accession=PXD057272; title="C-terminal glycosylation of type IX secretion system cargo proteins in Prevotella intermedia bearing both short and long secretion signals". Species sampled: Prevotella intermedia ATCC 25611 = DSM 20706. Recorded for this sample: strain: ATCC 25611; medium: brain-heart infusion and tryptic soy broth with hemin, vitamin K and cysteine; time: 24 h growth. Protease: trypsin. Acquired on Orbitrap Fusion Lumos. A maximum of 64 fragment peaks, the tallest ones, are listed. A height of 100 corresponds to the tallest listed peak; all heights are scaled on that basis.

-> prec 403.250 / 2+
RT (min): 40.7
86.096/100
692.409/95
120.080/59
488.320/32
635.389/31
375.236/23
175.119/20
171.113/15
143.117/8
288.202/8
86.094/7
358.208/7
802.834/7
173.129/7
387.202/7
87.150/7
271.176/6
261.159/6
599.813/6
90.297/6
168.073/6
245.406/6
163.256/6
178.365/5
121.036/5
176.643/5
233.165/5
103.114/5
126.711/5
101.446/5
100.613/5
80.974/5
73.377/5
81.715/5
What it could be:
1. IGFLSIR (99%)
Molecular formula: C38H64N10O9; Calculated mass: 804.4858 Da; Intensity explained: 78%; Backbone bonds with an ion: 6 of 6; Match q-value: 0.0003; Observed mass: 804.485 Da
Peaks accounted for:
- y1, 175.119
- y2, 288.202
- y3, 375.236
- y4, 488.320
- y5, 635.389
- y6, 692.409
- b2, 171.113
- y2-NH3, 271.176
- y3-NH3, 358.208
- a2, 143.117
- internal FL-CO, 233.165
- internal FL, 261.159
- Imm-L/I, 86.096
- Imm-F, 120.080